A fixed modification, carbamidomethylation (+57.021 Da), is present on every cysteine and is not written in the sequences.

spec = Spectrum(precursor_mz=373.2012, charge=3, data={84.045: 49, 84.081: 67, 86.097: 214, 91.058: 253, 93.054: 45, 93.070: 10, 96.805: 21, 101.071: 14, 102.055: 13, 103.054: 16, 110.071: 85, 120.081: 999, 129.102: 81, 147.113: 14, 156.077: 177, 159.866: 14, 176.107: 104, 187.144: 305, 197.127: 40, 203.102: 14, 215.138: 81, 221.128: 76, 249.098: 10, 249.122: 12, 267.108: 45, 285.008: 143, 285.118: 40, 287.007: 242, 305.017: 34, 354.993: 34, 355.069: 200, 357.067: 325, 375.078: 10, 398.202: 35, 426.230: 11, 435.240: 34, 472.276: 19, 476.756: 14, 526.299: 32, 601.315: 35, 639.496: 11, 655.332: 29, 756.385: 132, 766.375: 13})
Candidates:
1. FTLTEKLEH, 0.99
Mods: none
Formula: C51H80N12O16
Calculated mass: 1116.5815 Da
Intensity explained: 60%
From protein: Peptidyl-glycine alpha-amidating monooxygenase (PAM, P19021)
Order not shown by the fragments: F1-T2
Ions assigned: 84.045 [Imm-E-H2O] | 84.081 [Imm-K-NH3] | 86.097 [Imm-L/I] | 102.055 [Imm-E] | 110.071 [Imm-H] | 120.081 [Imm-F] | 156.077 [y1] | 187.144 [int TL-CO] | 197.127 [int TL-H2O] | 215.138 [int TL] | 221.128 [a2] | 249.122 [b2] | 267.108 [y2-H2O] | 285.118 [y2] | 398.202 [y3] | 426.230 [y7-H2O^2] | 435.240 [y7^2] | 472.276 [int LTEK] | 476.756 [y8-H2O^2] | 526.299 [y4] | 655.332 [y5] | 756.385 [y6]

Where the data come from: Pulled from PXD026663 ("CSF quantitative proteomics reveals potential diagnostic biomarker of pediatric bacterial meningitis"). In terms of species, the sample is from Homo sapiens. Recorded for this sample: material: cerebrospinal fluid. Proteolytic enzyme: trypsin. Instrument of acquisition: Q Exactive. Where isotope peaks gave a fragment's charge, it was converted to its singly charged m/z.